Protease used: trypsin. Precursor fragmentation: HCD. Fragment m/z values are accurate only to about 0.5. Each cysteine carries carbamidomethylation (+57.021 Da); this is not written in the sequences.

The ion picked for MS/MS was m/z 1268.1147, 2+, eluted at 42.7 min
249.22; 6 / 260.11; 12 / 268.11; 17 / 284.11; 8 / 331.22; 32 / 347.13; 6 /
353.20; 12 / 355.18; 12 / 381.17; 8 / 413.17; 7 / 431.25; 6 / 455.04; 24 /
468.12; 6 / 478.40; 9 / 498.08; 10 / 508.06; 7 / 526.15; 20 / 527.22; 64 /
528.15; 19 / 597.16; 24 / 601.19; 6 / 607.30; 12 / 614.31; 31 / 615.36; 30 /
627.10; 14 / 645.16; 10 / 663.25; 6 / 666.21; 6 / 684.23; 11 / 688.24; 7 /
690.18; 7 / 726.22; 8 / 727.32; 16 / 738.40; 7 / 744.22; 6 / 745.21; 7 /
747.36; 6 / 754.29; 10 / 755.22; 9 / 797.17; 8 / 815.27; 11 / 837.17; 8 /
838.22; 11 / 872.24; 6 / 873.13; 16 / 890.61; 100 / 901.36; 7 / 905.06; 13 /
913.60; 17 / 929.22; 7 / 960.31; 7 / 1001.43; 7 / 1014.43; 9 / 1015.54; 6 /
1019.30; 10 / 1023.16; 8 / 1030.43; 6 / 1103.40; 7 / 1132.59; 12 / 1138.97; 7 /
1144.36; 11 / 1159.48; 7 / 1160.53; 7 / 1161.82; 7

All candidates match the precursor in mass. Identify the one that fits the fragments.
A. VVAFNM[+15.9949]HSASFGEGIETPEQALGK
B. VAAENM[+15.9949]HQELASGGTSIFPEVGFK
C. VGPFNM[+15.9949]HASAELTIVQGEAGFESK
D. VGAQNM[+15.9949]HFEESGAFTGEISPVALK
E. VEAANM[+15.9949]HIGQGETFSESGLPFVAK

D, VGAQNM[+15.9949]HFEESGAFTGEISPVALK.

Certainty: confident, 99%
Ion assignments:
| m/z | ion |
|---|---|
| 527.22 | y(5) |
| 331.22 | y(3) |
| 614.31 | y(6) |
| 528.15 | y(5) M+1 |
| 913.60 | y(9) |
| 727.32 | y(7) |
| 905.06 | b(17)²⁺ |
| 260.11 | y(2) |
| 754.29 | b(7) |
| 1014.43 | y(10) |
| 726.22 | a(7) |
| 413.17 | y(4)-NH3 |
| 901.36 | b(8) |
| 1159.48 | b(10) |
| 1030.43 | b(9) |
| 1015.54 | y(10) M+1 |